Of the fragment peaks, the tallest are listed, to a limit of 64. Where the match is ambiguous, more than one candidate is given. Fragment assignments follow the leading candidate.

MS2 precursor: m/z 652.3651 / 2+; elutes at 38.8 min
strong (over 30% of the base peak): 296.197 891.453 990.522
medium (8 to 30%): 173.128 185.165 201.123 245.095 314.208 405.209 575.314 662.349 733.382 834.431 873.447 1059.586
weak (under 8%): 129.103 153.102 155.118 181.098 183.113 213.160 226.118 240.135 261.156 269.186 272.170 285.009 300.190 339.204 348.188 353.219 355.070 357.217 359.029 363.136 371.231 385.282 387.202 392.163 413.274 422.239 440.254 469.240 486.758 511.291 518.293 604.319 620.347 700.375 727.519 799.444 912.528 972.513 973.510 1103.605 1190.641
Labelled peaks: 261.156 = y2 | 348.188 = y3 | 405.209 = y4 | 518.293 = y5 | 575.314 = y6 | 662.349 = y7 | 733.382 = y8 | 834.431 = y9 | 891.453 = y10 | 990.522 = y11 | 1103.605 = y12 | 1190.641 = y13 | 201.123 = b2 | 314.208 = b3 | 413.274 = b4 | 129.103 = y1-H2O | 387.202 = y4-H2O | 873.447 = y10-H2O | 972.513 = y11-H2O | 486.758 = y11-H2O++ | 183.113 = b2-H2O | 296.197 = b3-H2O | 173.128 = a2 | 385.282 = a4 | 185.165 = internal LV-CO | 213.160 = internal LV | 300.190 = internal SLV | 371.231 = internal LVGT
Top hit: LSLVGTASGLGSNK - confident, 99%
Modifications: none
Molecular formula: C55H98N16O20
Calculated mass: 1302.7143 Da
Error: +1.0 ppm
Matched intensity: 84%
Precursor neutral mass: 1302.716 Da

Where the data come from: The sample was taken from Homo sapiens. The spectra were recorded with HCD fragmentation.